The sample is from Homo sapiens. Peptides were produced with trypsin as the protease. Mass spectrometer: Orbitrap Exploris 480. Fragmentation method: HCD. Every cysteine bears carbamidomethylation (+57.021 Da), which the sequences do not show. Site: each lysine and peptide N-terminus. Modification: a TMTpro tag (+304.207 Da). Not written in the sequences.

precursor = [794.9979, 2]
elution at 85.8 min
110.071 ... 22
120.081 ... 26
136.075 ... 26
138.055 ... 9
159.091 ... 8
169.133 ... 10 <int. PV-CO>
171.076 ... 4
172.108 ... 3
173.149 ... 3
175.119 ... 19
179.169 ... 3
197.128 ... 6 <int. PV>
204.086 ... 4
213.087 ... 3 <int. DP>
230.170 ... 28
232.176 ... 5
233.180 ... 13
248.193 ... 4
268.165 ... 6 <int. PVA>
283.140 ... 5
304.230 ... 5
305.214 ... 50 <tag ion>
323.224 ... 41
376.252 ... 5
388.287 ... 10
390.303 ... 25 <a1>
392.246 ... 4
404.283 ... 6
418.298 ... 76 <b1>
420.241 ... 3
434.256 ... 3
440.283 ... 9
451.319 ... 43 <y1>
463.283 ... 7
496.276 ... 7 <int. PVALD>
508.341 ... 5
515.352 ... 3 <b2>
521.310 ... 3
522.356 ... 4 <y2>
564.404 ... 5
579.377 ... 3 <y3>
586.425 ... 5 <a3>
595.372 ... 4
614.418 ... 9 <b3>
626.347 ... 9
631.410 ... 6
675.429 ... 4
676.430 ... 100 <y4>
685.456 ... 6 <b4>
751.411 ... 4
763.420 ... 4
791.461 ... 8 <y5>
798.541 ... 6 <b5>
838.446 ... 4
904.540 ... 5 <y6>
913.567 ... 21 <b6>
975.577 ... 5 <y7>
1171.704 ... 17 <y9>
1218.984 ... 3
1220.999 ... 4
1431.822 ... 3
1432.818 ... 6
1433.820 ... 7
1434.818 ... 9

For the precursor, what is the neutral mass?
Take the m/z, subtract 1.00728, multiply what remains by 2, and you get 1587.981 Da.

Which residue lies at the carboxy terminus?
K, that is, lysine.

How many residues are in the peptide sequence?
Its length is 10 residues.

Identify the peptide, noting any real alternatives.
LPVALDPGAK (almost certain, 99%)

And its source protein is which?
Dolichyl-diphosphooligosaccharide--protein glycosyltransferase subunit 1 (RPN1, P04843), residues 117 to 126.